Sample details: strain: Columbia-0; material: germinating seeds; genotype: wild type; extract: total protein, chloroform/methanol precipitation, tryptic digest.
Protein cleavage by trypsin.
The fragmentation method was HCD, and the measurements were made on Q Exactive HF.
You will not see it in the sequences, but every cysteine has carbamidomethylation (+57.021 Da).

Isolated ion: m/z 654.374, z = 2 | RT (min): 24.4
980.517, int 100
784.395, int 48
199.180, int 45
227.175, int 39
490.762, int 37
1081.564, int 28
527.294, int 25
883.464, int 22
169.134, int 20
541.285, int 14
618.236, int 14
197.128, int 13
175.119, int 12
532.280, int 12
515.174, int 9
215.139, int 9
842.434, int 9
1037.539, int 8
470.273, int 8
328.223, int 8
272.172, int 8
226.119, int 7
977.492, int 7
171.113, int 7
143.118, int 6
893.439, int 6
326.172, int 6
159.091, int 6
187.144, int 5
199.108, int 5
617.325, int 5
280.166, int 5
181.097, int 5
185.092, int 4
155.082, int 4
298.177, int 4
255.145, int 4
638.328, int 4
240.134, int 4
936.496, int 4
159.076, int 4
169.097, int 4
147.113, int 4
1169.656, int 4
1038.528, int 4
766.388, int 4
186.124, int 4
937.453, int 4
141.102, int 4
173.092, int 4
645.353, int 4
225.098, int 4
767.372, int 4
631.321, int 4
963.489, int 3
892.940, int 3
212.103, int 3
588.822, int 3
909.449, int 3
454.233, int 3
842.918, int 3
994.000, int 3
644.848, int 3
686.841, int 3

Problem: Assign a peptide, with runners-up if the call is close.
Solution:
* LLTPVEQGPTPR [99%]

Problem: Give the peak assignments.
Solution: 175.119 y1+, 272.172 y2+, 470.273 y4+, 527.294 y5+, 784.395 y7+, 883.464 y8+, 980.517 y9+, 490.762 y9++, 1081.564 y10+, 541.285 y10++, 227.175 b2+, 328.223 b3+, 255.145 y2-NH3+, 638.328 y6-NH3+, 766.388 y7-H2O+, 767.372 y7-NH3+, 963.489 y9-NH3+, 532.280 y10-H2O++, 588.822 y11-H2O++, 199.180 a2+, 155.082 GP internal, 169.134 PV-CO internal, 171.113 TP-CO internal, 181.097 TP-H2O internal, 187.144 LT-CO internal, 197.128 PV internal, 199.108 TP internal, 215.139 LT internal, 280.166 TPV-H2O internal, 298.177 TPV internal, 326.172 PVE internal, 454.233 PVEQ internal

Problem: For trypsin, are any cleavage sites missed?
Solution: None present.